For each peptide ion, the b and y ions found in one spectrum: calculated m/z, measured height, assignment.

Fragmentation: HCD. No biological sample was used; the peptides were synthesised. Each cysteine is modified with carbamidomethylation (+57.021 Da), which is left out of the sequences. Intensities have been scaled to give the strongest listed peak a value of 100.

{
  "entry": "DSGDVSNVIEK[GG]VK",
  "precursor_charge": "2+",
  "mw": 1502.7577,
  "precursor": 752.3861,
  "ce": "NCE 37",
  "MZ": [147.113, 203.066, 246.181, 260.088, 375.115, 474.183, 488.319, 617.362, 730.446, 774.326, 829.514, 943.557, 1030.589, 1129.658],
  "relInt": [32, 57, 10, 36, 100, 12, 53, 57, 73, 5, 26, 23, 81, 11],
  "ion": ["y1", "b2", "y2", "b3", "b4", "b5", "y3", "y4", "y5", "b8", "y6", "y7", "y8", "y9"]
}

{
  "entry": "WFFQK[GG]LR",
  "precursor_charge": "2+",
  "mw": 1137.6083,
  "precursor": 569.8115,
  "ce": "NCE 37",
  "MZ": [175.119, 288.203, 334.155, 530.341, 658.399, 805.468, 952.536],
  "relInt": [20, 10, 11, 17, 30, 100, 42],
  "ion": ["y1", "y2", "b2", "y3", "y4", "y5", "y6"]
}

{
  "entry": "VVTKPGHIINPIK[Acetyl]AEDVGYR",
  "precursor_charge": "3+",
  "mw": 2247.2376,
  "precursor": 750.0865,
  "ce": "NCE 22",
  "MZ": [199.144, 360.214, 395.204, 416.756, 473.298, 490.246, 494.272, 530.319, 578.846, 595.314, 609.299, 635.388, 652.336, 708.878, 719.420, 720.440, 738.342, 755.959, 809.379, 820.480, 877.994, 910.986, 927.528, 945.588, 979.484, 1025.558, 1059.631, 1092.568, 1189.621, 1303.664],
  "relInt": [16, 4, 7, 21, 25, 7, 17, 76, 34, 100, 12, 58, 37, 5, 6, 80, 18, 31, 73, 13, 27, 49, 7, 28, 78, 68, 38, 6, 40, 26],
  "ion": ["b2", "b7²⁺", "y3", "b8²⁺", "b9²⁺", "y8²⁺", "y4", "b10²⁺", "b11²⁺", "y10²⁺", "y5", "b12²⁺", "y11²⁺", "y12²⁺", "b7", "b13²⁺", "y6", "b14²⁺", "y7", "b15²⁺", "b16²⁺", "y16²⁺", "b17²⁺", "b9", "y8", "y18²⁺", "b10", "y9", "y10", "y11"]
}

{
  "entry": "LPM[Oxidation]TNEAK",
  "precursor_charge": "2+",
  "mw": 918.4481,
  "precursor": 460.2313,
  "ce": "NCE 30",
  "MZ": [147.113, 211.144, 218.150, 403.689, 562.283, 702.313, 709.319, 806.371],
  "relInt": [8, 3, 14, 100, 10, 2, 14, 11],
  "ion": ["y1", "b2", "y2", "y7²⁺", "y5", "b6", "y6", "y7"]
}

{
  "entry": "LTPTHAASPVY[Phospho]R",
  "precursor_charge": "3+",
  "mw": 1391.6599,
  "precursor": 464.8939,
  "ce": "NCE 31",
  "MZ": [175.119, 215.139, 307.639, 351.155, 418.149, 490.721, 517.217, 541.245, 589.771, 614.270, 640.295, 692.373, 701.302, 772.339, 843.376, 980.435, 1081.483],
  "relInt": [13, 43, 40, 6, 16, 100, 14, 25, 76, 73, 16, 2, 60, 79, 89, 11, 5],
  "ion": ["y1", "b2", "y4²⁺", "y5²⁺", "y2", "y8²⁺", "y3", "y9²⁺", "y10²⁺", "y4", "y11²⁺", "b7", "y5", "y6", "y7", "y8", "y9"]
}

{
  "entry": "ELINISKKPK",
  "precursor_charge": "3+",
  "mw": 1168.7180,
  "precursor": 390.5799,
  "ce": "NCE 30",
  "MZ": [147.113, 243.134, 244.166, 294.197, 350.739, 372.261, 407.761, 464.303, 500.355, 520.845, 587.388, 700.472, 798.472, 814.515],
  "relInt": [11, 3, 27, 10, 19, 13, 100, 76, 11, 6, 80, 24, 3, 18],
  "ion": ["y1", "b2", "y2", "y5²⁺", "y6²⁺", "y3", "y7²⁺", "y8²⁺", "y4", "y9²⁺", "y5", "y6", "b7", "y7"]
}

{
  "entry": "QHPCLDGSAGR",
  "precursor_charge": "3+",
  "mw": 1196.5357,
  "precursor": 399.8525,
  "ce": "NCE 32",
  "MZ": [175.119, 195.608, 232.140, 266.125, 303.178, 363.178, 390.210, 447.231, 523.208, 562.258, 675.342, 835.373, 932.425],
  "relInt": [35, 5, 37, 27, 62, 14, 29, 100, 23, 49, 3, 4, 5],
  "ion": ["y1", "y4²⁺", "y2", "b2", "y3", "b3", "y4", "y5", "b4", "y6", "y7", "y8", "y9"]
}

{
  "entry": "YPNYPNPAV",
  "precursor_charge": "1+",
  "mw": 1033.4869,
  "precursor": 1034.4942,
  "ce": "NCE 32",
  "MZ": [261.123, 286.176, 375.166, 400.219, 497.272, 538.230, 635.282, 660.335, 749.325, 871.431, 917.415],
  "relInt": [20, 100, 76, 10, 54, 35, 6, 15, 28, 9, 4],
  "ion": ["b2", "y3", "b3", "y4", "y5", "b4", "b5", "y6", "b6", "y8", "b8"]
}

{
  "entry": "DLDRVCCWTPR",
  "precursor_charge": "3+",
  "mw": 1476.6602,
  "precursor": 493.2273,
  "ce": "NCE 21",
  "MZ": [229.118, 250.627, 272.172, 280.153, 360.168, 373.219, 380.176, 440.184, 460.192, 500.246, 553.231, 559.299, 567.768, 599.315, 603.755, 625.282, 681.824, 719.329, 759.345, 879.360, 919.376],
  "relInt": [10, 1, 7, 1, 3, 14, 3, 5, 4, 3, 2, 14, 6, 6, 2, 100, 2, 10, 5, 2, 5],
  "ion": ["b2", "b4²⁺", "y2", "y4²⁺", "y5²⁺", "y3", "b6²⁺", "y6²⁺", "b7²⁺", "b4", "b8²⁺", "y4", "y8²⁺", "b5", "b9²⁺", "y9²⁺", "y10²⁺", "y5", "b6", "y6", "b7"]
}

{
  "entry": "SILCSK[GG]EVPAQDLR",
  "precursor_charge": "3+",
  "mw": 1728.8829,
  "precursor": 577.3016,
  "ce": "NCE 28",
  "MZ": [175.119, 201.123, 288.203, 314.207, 350.193, 399.727, 402.208, 403.230, 466.729, 474.238, 531.289, 602.326, 628.833, 699.378, 708.849, 765.391, 798.447, 803.408, 927.489, 932.451, 1031.519, 1256.659],
  "relInt": [2, 16, 17, 5, 37, 2, 5, 3, 1, 2, 9, 13, 4, 100, 8, 13, 7, 4, 6, 11, 6, 2],
  "ion": ["y1", "b2", "y2", "b3", "y6²⁺", "y7²⁺", "b6²⁺", "y3", "b7²⁺", "b4", "y4", "y5", "y10²⁺", "y6", "y11²⁺", "y12²⁺", "y7", "b6", "y8", "b7", "b8", "y10"]
}